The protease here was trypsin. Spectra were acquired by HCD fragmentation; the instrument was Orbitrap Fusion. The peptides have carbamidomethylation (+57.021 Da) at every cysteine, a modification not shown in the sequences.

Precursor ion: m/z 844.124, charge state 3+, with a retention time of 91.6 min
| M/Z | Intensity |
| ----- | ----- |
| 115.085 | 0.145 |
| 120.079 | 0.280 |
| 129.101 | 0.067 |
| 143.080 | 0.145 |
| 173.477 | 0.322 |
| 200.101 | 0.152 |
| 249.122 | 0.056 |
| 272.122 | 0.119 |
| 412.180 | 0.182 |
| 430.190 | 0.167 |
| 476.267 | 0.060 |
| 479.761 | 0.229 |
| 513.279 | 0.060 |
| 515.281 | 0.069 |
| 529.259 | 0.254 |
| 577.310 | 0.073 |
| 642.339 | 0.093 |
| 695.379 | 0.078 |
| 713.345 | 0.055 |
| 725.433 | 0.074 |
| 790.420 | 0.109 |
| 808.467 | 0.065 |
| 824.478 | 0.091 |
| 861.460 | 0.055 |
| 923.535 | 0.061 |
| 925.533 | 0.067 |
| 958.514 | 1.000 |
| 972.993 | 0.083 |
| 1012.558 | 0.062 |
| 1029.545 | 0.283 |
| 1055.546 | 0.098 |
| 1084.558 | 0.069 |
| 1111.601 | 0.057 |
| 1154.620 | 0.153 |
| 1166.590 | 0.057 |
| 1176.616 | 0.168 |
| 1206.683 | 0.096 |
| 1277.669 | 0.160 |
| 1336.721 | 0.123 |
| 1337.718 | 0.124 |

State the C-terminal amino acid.
Residue: lysine (K).

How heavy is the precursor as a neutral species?
Taking the proton mass 1.00728 off the m/z and then multiplying by 3 gives 2529.350 Da.

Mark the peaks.
- a1, 115.09
- Imm-F, 120.08
- y1-H2O, 129.10
- b1, 143.08
- int(TF), 249.12
- b2, 272.12
- b4-H2O, 412.18
- b4, 430.19
- y4, 476.27
- y9++, 479.76
- y10++, 515.28
- b5, 529.26
- y5, 577.31
- b6, 642.34
- y7, 790.42
- y8, 861.46
- y9, 958.51
- y10, 1029.55
- b10, 1055.55
- b11, 1154.62
- y11, 1176.62
- y12, 1277.67
- b13-H2O, 1336.72
- b13-H2O isotope, 1337.72

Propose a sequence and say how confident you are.
(+43.01)-VETGVLKPGMVVTFAPANVTTEVK, probable, 85% / anything else, outside chance, 15%

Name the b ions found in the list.
b1, b2, b4, b5, b6, b10 and b11.

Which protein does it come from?
Elongation factor 1-alpha (ROHU_020751, A0A498N372), residues 267 to 290.

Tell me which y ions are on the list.
y4, y5, y7, y8, y9, y10, y11 and y12.

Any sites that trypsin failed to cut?
No.